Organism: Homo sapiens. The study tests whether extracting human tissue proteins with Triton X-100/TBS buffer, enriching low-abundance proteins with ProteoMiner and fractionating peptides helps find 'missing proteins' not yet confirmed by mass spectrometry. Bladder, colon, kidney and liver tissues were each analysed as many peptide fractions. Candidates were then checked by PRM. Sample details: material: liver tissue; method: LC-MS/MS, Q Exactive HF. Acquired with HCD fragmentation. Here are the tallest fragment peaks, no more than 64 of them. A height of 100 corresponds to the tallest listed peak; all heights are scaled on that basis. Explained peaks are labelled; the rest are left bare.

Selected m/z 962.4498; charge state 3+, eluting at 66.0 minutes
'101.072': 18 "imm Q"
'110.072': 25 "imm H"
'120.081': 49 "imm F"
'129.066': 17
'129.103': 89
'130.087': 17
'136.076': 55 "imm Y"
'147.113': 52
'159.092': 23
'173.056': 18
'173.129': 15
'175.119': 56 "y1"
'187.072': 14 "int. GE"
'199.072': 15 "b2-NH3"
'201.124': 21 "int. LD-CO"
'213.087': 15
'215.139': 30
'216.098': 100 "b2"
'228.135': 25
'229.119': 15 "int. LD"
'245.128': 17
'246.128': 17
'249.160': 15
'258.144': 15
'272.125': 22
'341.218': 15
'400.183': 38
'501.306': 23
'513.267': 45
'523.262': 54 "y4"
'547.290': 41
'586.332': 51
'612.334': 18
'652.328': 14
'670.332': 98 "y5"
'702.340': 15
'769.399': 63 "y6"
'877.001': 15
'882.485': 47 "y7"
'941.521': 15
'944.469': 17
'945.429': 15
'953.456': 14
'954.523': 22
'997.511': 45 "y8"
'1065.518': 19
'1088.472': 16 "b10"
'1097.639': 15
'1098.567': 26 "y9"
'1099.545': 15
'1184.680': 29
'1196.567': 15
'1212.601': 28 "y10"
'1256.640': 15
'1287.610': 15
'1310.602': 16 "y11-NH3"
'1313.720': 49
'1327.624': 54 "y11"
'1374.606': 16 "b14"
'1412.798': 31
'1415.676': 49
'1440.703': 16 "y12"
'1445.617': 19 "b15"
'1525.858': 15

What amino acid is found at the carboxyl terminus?
R (arginine).

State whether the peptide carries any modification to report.
No, nothing to report.

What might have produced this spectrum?
TNYGEEGTHVGSAAALDNTDLVFGQYR
Conf.: 0.99